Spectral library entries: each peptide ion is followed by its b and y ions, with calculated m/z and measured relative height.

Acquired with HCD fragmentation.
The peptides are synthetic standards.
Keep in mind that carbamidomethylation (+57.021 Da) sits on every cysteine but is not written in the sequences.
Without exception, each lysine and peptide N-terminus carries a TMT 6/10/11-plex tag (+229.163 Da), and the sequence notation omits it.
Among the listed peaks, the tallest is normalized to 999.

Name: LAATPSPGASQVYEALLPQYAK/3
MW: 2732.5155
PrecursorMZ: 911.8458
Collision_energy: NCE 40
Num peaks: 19
343.254 949 b1+
376.276 599 y1+
414.291 170 b2+
418.247 60 y5++
447.313 280 y2+
485.328 240 b3+
586.376 639 b4+
610.376 380 y3+
738.435 60 y4+
770.461 889 b6+
835.488 999 y5+
924.535 90 b8+
948.572 140 y6+
995.572 190 b9+
1082.604 120 b10+
1160.623 80 y20++
1210.663 120 b11+
1261.735 130 y9+
1309.731 60 b12+

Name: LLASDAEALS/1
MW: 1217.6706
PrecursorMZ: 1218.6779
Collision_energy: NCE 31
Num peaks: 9
343.254 629 b1+
456.338 669 b2+
527.375 529 b3+
614.407 230 b4+
729.434 999 b5+
800.472 300 b6+
929.514 649 b7+
1000.551 460 b8+
1113.635 70 b9+

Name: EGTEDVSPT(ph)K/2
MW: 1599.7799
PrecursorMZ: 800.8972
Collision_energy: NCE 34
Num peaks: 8
359.213 350 b1+
376.276 909 y1+
416.234 70 b2+
517.282 130 b3+
646.325 280 b4+
761.352 999 b5+
860.420 380 b6+
947.452 609 b7+

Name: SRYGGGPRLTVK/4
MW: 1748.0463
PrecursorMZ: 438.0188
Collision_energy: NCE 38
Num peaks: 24
237.155 230 b2++
317.202 80 b1+
347.198 20 b4++
354.200 280 b8+++
375.708 40 b5++
376.276 999 y1+
391.895 10 b9+++
404.219 589 b6++
425.577 50 b10+++
452.746 60 b7++
458.600 40 b11+++
471.819 110 y6++
473.303 10 b2+
475.344 539 y2+
478.291 20 y11+++
500.329 110 y7++
528.840 340 y8++
530.796 30 b8++
557.351 649 y9++
576.392 390 y3+
637.862 40 b10++
638.882 210 y10++
687.396 60 b11++
689.476 140 y4+

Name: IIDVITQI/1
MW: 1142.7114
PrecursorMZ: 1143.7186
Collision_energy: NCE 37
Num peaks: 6
343.254 290 b1+
456.338 120 b2+
571.365 999 b3+
670.434 310 b4+
783.518 110 b5+
884.565 40 b6+

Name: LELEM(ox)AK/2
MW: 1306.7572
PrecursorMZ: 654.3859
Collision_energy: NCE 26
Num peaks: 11
343.254 999 b1+
376.276 569 y1+
447.313 460 y2+
472.297 989 b2+
585.381 649 b3+
594.348 639 y3+
714.424 889 b4+
723.391 509 y4+
836.475 599 y5+
932.496 200 b6+
965.518 729 y6+

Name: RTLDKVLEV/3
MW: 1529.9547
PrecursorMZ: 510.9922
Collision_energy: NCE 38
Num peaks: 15
118.086 110 y1+
193.639 55 b1++
244.163 55 b2++
247.129 33 y2+
300.705 33 b3++
358.219 999 b4++
360.213 55 y3+
536.848 230 b5++
586.382 296 b6++
642.924 198 b7++
707.445 143 b8++
715.430 176 b4+
816.539 187 y5+
931.566 33 y6+
1044.650 33 y7+

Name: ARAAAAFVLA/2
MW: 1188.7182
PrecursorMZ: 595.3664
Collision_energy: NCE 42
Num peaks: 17
203.139 180 y2+
301.207 20 b1+
335.714 110 b5++
371.232 490 b6++
444.766 799 b7++
445.266 250 y9++
457.308 50 b2+
494.301 160 b8++
528.346 50 b3+
550.843 20 b9++
599.383 30 b4+
670.420 140 b5+
733.424 20 y8+
741.457 769 b6+
888.525 999 b7+
889.525 320 y9+
987.594 170 b8+

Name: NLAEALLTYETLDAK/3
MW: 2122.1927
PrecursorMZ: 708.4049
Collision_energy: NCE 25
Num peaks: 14
376.276 500 y1+
447.313 460 y2+
562.340 999 y3+
657.377 50 b4+
675.424 290 y4+
728.414 210 b5+
776.472 360 y5+
841.498 330 b6+
905.514 240 y6+
954.582 340 b7+
1055.630 280 b8+
1068.578 90 y7+
1169.625 80 y8+
1347.736 50 b10+

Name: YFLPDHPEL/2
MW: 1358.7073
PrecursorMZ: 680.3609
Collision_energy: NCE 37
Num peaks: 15
132.102 10 y1+
261.145 100 y2+
358.197 729 y3+
393.234 350 b1+
495.256 40 y4+
501.766 280 b6++
540.302 649 b2+
550.292 30 b7++
614.814 70 b8++
653.386 869 b3+
707.336 50 y6+
750.439 20 b4+
820.420 10 y7+
865.466 999 b5+
1002.525 150 b6+